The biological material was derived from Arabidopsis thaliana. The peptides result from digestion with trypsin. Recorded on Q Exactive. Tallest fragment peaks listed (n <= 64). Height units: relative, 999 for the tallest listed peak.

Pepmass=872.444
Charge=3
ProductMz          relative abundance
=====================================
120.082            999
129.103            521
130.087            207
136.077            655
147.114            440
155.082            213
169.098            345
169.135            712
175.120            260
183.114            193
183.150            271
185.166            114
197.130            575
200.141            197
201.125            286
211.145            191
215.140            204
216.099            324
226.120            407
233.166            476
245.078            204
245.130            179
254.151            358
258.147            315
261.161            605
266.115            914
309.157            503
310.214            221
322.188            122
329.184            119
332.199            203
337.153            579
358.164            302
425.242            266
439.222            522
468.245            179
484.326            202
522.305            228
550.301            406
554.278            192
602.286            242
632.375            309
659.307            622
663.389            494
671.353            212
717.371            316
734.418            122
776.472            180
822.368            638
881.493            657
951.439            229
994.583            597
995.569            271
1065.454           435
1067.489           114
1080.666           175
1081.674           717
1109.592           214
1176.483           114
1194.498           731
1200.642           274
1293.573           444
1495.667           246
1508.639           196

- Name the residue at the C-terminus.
  Lysine, symbol K.

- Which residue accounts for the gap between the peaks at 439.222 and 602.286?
  For a gap of 163.064, the match is tyrosine (Y), with residue mass 163.063.

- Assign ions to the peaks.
  147.114 y1 +K, 439.222 y3 +YE, 602.286 y4 +Y, 659.307 y5 +G, 822.368 y6 +Y, 1065.454 y8 +NE, 1194.498 y9 +E, 1293.573 y10 +V, 261.161 b2 +LF, 332.199 b3 +A, 671.353 b7, 881.493 b9 +PI, 994.583 b10 +I, 129.103 y1-H2O, 130.087 y1-NH3, 258.147 y2-H2O, 1176.483 y9-H2O, 233.166 a2, 155.082 internal GP, 169.098 internal AP, 183.114 internal LS-H2O, 183.150 internal PI-CO, 201.125 internal LS, 211.145 internal PI, 216.099 internal SQ, 226.120 internal PQ, 329.184 internal LSQ, 550.301 internal PQGGPI, 120.082 imm. F, 136.077 imm. Y

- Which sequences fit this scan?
  LFAPQGGPIILSQVENEYGYYEK
Certainty: 0.99

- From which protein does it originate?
  Beta-galactosidase 10 (BGAL10, Q9FN08), residues 172 to 194 (not unique: other genes encoding it, 2).

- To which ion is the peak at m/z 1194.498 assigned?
  You are looking at y9 at m/z 1194.498, which corresponds to the last 9 residues (ENEYGYYEK), charge 1+.

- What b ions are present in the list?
  b2, b3, b7, b9 and b10.

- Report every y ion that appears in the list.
  y1, y3, y4, y5, y6, y8, y9 and y10.